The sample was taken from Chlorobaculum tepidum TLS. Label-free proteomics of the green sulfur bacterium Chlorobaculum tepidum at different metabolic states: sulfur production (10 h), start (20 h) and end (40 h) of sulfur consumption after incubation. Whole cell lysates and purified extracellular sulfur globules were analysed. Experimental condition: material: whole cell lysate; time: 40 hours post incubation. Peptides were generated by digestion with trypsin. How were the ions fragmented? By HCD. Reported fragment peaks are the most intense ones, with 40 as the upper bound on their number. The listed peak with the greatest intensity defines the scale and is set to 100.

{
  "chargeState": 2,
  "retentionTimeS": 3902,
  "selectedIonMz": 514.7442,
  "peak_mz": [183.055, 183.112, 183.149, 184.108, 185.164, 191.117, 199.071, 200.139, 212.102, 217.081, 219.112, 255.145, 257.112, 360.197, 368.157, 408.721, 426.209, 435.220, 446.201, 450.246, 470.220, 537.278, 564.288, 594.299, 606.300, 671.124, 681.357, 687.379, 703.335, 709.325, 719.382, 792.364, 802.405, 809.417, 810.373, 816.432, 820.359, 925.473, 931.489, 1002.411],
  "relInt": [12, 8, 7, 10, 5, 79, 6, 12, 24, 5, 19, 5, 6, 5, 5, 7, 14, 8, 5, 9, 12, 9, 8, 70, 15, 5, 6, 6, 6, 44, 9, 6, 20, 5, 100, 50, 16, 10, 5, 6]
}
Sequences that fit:
* AFTDGSFQR (99%)
Modified residues: none; Elemental formula: C45H65N13O15; Precursor mass error: +1.5 ppm; Cleavages seen: 5 of 8
What each peak is: y3 450.246; y4 537.278; y5 594.299; y6 709.325; y7 810.373; b2 219.112; y7-H2O 792.364; y8-H2O++ 470.220; a2 191.117; internal TD-H2O 199.071; internal TD 217.081